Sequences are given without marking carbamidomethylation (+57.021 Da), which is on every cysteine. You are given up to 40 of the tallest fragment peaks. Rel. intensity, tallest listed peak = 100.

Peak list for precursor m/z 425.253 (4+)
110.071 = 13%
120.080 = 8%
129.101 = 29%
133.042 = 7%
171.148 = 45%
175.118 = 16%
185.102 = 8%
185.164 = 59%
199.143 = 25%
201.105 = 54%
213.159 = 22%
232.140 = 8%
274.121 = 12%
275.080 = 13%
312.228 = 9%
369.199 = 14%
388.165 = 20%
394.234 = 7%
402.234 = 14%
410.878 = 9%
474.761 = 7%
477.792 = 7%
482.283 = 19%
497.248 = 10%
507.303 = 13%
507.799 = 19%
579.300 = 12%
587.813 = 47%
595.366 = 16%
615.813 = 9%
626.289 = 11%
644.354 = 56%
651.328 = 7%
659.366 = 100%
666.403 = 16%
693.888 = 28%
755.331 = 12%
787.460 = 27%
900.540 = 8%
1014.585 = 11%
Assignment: LVVVLCNLKPQKMR
Probability: 99%
Lower-ranked matches: none in contention
Modified residues: only the fixed ones | Calculated monoisotopic mass: 1696.9844 Da | Intensity explained: 68% | Backbone bonds with an ion: 9 of 13 | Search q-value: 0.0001 | Protein match: Tyrosine--tRNA ligase, cytoplasmic (YARS1, P54577) | Protein's organism: Homo sapiens | Measured neutral mass: 1696.983 Da | Order not fixed by the main ion series: L1-V2, P10-M13
Peak identities: 133.042 imm. C(cam) | 171.148 int VV-CO | 175.118 y1 | 185.164 a2 | 199.143 int VV | 213.159 b2 | 274.121 int LC | 275.080 int CN | 312.228 b3 | 388.165 int LCN | 394.234 y6++ | 507.799 y8++ | 579.300 y9-NH3++ | 587.813 y9++ | 644.354 y10++ | 659.366 y5 | 666.403 b6-H2O | 693.888 y11++ | 787.460 y6 | 900.540 y7 | 1014.585 y8

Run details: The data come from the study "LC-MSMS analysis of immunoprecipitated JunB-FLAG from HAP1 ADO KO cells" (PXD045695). Sample from Homo sapiens. Conditions of this sample: strain: HAP1; material: cells; genotype: ADO knockout, transfected with JUNB-FLAG plasmid; health: chronic myelogenous leukemia derived cell line; treatment: non-targeting control siRNA; dose: 25 nM siRNA; medium: IMDM; extract: JUNB-FLAG immunoprecipitation (Flag-Trap), Arg-C digest. Mass spectrometer: Orbitrap Eclipse. Fragmentation method: HCD.